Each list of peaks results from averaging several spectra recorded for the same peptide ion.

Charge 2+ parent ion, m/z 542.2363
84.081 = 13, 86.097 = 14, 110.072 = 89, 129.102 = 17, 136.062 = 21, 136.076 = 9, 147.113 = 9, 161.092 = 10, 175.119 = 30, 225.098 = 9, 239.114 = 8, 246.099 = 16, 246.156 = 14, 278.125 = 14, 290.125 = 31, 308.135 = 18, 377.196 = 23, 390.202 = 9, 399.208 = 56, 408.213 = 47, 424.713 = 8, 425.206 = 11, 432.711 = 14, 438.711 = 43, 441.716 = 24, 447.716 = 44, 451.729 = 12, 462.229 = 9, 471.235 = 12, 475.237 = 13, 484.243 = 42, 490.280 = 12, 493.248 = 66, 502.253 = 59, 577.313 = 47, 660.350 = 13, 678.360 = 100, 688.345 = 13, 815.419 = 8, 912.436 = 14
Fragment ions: 678.360 -> y6 | 110.072 -> imm H | 493.248 -> parent-H3PO4 2+ | 399.208 -> y7-H2O 2+ | 408.213 -> y7 2+ | 577.313 -> y5 | 175.119 -> y1 | 377.196 -> y3 | 308.135 -> b3-H3PO4 | 86.097 -> imm L/I | 246.156 -> y2 | 660.350 -> y6-H2O | 451.729 -> y8 2+ | 490.280 -> y4 | 225.098 -> int SH | 815.419 -> y7 | 239.114 -> int HT
Suggested sequence: T(ph)SHTSIMAR [0.80]; or TS(ph)HTSIMAR [0.20]
The peaks do not settle the modification site.

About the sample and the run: Species of origin: Escherichia coli. Fragmentation technique: HCD.